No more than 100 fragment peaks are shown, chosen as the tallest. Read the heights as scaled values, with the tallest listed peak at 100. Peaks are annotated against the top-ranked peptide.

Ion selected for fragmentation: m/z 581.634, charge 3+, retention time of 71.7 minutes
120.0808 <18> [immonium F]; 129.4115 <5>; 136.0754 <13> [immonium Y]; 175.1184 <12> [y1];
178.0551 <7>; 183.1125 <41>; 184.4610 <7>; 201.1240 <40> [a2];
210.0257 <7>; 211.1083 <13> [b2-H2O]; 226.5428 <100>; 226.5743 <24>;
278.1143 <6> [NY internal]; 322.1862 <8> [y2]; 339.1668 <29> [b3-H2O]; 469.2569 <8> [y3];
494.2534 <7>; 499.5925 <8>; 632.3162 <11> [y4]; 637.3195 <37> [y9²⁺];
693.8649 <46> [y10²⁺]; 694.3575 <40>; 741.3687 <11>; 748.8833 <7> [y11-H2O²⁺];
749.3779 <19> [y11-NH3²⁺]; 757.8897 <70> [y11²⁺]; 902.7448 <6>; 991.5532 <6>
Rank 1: EVQLIREENYFFR
Certainty: confident, 99%
Competing matches: none
Molecular formula: C80H119N21O23 | Monoisotopic mass: 1741.8788 Da | Bond coverage: 7 of 12 | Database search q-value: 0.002 | Precursor neutral mass: 1741.880 Da

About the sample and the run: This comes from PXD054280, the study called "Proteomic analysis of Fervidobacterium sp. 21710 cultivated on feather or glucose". The sample: organism: Fervidobacterium sp; strain: DSM 21710; genome: CP126500. The sample was digested using trypsin. Acquisition was done on Orbitrap Exploris 480.